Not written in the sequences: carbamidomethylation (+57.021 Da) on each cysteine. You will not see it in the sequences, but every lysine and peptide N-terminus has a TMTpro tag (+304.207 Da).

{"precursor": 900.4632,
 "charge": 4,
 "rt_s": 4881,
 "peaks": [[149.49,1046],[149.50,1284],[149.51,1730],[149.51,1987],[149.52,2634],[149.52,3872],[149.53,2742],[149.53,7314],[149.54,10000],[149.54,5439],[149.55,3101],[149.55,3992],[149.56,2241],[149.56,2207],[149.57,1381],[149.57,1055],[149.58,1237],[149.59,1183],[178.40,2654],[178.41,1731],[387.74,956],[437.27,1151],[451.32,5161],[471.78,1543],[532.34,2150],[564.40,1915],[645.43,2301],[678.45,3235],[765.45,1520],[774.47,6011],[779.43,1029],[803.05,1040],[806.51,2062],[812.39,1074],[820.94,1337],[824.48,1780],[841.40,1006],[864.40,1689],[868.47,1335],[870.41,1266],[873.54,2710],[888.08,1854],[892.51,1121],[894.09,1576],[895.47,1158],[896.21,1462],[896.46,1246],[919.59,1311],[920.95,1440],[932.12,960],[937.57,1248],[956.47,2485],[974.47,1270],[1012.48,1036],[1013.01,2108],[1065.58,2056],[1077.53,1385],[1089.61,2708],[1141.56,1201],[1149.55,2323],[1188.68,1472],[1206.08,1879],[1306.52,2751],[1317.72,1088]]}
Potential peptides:
1. NLLEVSEVEQELACQNDHSSALQNIK with a sodium ion in place of a proton (+21.982 Da); the site is not settled (confidence 90%)
From protein: Vacuolar protein sorting-associated protein 45 (VPS45, Q9NRW7); Species: Homo sapiens; Precursor neutral mass: 3597.824 Da
Explained peaks: 451.32 y1, 532.34 b2, 564.40 y2, 645.43 b3, 678.45 y3, 774.47 b4, 806.51 y4, 873.54 b5, 896.21 precursor-NH3⁴⁺, 896.46 precursor-NH3⁴⁺ isotope, 919.59 y5, 920.95 y13²⁺, 956.47 y14²⁺, 1013.01 y15²⁺, 1077.53 y16²⁺, 1089.61 b7, 1141.56 y17²⁺, 1188.68 b8, 1206.08 y18²⁺, 1317.72 b9

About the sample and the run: Source species: Homo sapiens. Peptides were generated by digestion with trypsin. Precursors were fragmented using HCD; instrument: Orbitrap Fusion Lumos.